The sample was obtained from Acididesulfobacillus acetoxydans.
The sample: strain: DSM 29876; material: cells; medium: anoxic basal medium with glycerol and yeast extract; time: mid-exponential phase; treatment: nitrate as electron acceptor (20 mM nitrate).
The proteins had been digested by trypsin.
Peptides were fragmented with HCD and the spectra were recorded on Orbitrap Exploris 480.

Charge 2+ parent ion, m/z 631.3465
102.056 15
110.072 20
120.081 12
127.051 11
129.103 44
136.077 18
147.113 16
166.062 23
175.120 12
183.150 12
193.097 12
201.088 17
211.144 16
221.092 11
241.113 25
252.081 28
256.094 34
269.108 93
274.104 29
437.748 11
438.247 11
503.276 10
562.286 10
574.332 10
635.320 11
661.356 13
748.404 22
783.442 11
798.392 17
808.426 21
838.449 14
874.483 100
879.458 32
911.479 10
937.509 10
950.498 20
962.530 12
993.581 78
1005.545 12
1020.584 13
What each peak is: 147.113 is y(1), 783.442 is y(6), 993.581 is y(8), 269.108 is b(2), 129.103 is y(1)-H2O, 241.113 is a(2), 635.320 is internal PLYFN, 748.404 is internal PLYFNI, 110.072 is imm(H), 120.081 is imm(F), 136.077 is imm(Y)
Interpretation: MHPLYFNIVK
P(correct): 90%
Modified residues: none; Elemental formula: C61H92N14O13S; Error: +7.6 ppm; Source protein: Protein-export membrane protein SecF (secF, A0A8S0WG93); Residues whose order the peaks leave open: M1-H2, P3-L4, Y5-V9
Likely co-fragmented peptide: EALAAFVDATQK (2+), giving 201.088 is b(2), 562.286 is y(5), 661.356 is y(6), 879.458 is y(8), 950.498 is y(9)